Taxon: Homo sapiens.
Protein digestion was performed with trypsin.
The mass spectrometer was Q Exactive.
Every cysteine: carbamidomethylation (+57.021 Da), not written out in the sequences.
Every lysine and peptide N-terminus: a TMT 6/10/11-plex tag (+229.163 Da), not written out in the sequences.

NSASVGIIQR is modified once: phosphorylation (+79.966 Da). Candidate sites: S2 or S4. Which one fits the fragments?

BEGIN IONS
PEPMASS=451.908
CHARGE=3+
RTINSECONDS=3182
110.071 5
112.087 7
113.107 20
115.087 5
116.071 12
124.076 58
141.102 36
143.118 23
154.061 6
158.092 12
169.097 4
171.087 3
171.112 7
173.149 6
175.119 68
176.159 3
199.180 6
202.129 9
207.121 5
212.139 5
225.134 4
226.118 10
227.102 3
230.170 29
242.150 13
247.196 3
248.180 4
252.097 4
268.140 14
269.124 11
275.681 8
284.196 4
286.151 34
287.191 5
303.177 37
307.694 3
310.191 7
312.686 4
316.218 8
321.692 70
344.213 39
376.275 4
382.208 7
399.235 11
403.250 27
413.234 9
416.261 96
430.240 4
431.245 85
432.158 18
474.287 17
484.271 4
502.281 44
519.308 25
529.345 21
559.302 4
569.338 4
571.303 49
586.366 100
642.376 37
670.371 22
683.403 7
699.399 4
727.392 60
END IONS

On the basis of b2 at 431.245 and b3 at 502.281, the site that fits is S4, not S2. The modified site is S4, giving NSAS[+79.9663]VGIIQR.

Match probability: 99%
Assignments: {"112.087": "imm. R-NH3", "143.118": "int. GI-CO", "158.092": "y1-NH3", "171.112": "int. GI", "175.119": "y1", "230.170": "cleaved tag", "242.150": "int. IQ", "284.196": "int. GII", "286.151": "y2-NH3", "303.177": "y2", "316.218": "a1", "344.213": "b1", "399.235": "y3-NH3", "403.250": "a2", "413.234": "b2-H2O", "416.261": "y3", "431.245": "b2", "474.287": "a3", "484.271": "b3-H2O", "502.281": "b3", "529.345": "y4", "569.338": "y5-NH3", "571.303": "b4-H3PO4", "586.366": "y5", "670.371": "b5-H3PO4", "727.392": "b6-H3PO4"}